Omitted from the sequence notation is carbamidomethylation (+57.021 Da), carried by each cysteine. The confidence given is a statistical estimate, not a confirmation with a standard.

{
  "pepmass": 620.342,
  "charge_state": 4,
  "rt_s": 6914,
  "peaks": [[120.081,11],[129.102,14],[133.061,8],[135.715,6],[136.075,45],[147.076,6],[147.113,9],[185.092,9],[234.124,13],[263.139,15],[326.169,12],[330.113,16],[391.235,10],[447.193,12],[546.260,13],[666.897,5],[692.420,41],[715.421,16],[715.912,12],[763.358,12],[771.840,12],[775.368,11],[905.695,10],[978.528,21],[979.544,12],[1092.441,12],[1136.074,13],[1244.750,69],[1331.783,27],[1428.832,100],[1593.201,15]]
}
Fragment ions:
- immonium Y, 136.075
- internal PS, 185.092
- internal PLD, 326.169
- b4, 447.193
- b5, 546.260
- y6, 692.420
- y11, 1244.750
- y12, 1331.783
- y13, 1428.832
Interpretation: M[Oxidation]LDAVIDYLPSPLDVKPIIGHR
Est. probability: 0.90
Next best: -
PTMs: oxidation on M1
Elemental formula: C113H184N28O32S
Explained intensity: 56%
Bonds covered: 6 of 21
Observed mass: 2477.339 Da
Residues the ladder does not order: M1-A4, I6-L9, P12-K16, P17-R22

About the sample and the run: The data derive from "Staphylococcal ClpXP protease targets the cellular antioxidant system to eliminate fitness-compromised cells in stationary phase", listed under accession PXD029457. Species: Staphylococcus aureus. The proteins underwent trypsin digestion. For these measurements the instrument was Orbitrap Fusion Lumos.